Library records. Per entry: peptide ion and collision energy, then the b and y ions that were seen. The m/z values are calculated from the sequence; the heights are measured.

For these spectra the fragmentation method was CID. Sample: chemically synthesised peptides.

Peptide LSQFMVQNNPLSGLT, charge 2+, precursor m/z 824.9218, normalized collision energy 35
290.171 1 y(3)
377.203 2 y(4)
476.250 6 b(4)
587.340 8 y(6)
607.291 9 b(5)
701.383 15 y(7)
706.359 39 b(6)
815.426 100 y(8)
834.418 2 b(7)
943.484 38 y(9)
948.461 5 b(8)
1042.553 13 y(10)
1062.504 8 b(9)
1173.593 9 y(11)
1272.641 5 b(11)
1320.662 4 y(12)
1359.673 4 b(12)
1416.694 4 b(13)

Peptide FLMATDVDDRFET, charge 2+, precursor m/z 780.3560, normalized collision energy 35
261.160 4 b(2)
392.200 4 b(3)
396.177 2 y(3)
463.237 4 b(4)
549.241 2 y(9)(2+)
552.278 5 y(4)
564.285 4 b(5)
582.771 3 b(10)(2+)
650.280 10 y(11)(2+)
656.306 5 b(11)(2+)
667.305 11 y(5)
679.312 7 b(6)
706.822 11 y(12)(2+)
720.827 100 b(12)(2+)
881.400 9 y(7)
893.407 4 b(8)
996.427 14 y(8)
1008.434 2 b(9)
1097.475 18 y(9)
1164.535 9 b(10)
1168.512 13 y(10)
1299.552 11 y(11)
1311.604 10 b(11)

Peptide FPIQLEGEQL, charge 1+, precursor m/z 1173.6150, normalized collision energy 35
358.213 2 b(3)
389.203 1 y(3)
446.225 1 y(4)
486.271 16 b(4)
575.267 5 y(5)
599.355 24 b(5)
688.351 18 y(6)
728.398 62 b(6)
785.419 16 b(7)
816.410 17 y(7)
914.462 89 b(8)
929.494 7 y(8)
1026.547 10 y(9)
1042.520 100 b(9)